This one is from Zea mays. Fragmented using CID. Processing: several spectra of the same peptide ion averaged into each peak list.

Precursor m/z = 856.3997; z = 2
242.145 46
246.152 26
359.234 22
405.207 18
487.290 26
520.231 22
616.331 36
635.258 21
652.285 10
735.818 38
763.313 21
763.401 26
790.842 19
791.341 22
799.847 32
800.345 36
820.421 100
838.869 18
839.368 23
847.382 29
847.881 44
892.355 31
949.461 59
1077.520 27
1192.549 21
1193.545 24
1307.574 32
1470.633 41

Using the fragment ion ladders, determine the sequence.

With a charge of 2+, the precursor at m/z 856.3997 amounts to 1710.785 Da as a neutral molecule.

y series, C-terminal residue first, counted from water plus a proton (19.018):
y2 246.152: +227.134 = a gap that may be A + R, or L/I + N, or Q + V (this step gives no order)
y3 359.234: +113.082 = L/I
y4 487.290: +128.056 = Q
y5 616.331: +129.041 = E
y6 763.401: +147.070 = F
y7 820.421: +57.020 = G
y8 949.461: +129.040 = E
y9 1077.520: +128.059 = Q
y10 1192.549: +115.029 = D
y11 1307.574: +115.025 = D
y12 1470.633: +163.059 = Y
Step from the final y ion to the whole peptide (MH+): 241.16 = a gap that may be K + L/I, or L/I + Q (this step gives no order)

b fragments, read from the N-terminus, starting with one proton (1.007):
b2 242.145: +241.138 = a gap that may be L/I + Q (this step gives no order)
b3 405.207: +163.062 = Y
b4 520.231: +115.024 = D
b5 635.258: +115.027 = D
b6 763.313: +128.055 = Q
b7 892.355: +129.042 = E

Combined: <gap 241.138>YDDQEGFEQL<gap 227.134>. These steps give only the mass of each gap. Each L may be isoleucine.

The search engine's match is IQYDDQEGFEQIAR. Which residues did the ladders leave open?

IQ weighs 241.143, for the gap of 241.138.
AR weighs 227.138, for the gap of 227.134.
Its calculated mass is 1710.785 Da, and the precursor gives 1710.785.

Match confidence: near certain, 99%
Ions assigned:
- 242.145: b2
- 246.152: y2
- 359.234: y3
- 405.207: b3
- 487.290: y4
- 520.231: b4
- 616.331: y5
- 635.258: b5
- 735.818: y12²⁺
- 763.313: b6
- 763.401: y6
- 790.842: y13-H2O²⁺
- 791.341: y13-NH3²⁺
- 799.847: y13²⁺
- 800.345: y13²⁺+i
- 820.421: y7
- 847.382: parent-H2O²⁺
- 847.881: parent-NH3²⁺
- 892.355: b7
- 949.461: y8
- 1077.520: y9
- 1192.549: y10
- 1193.545: y10+i
- 1307.574: y11
- 1470.633: y12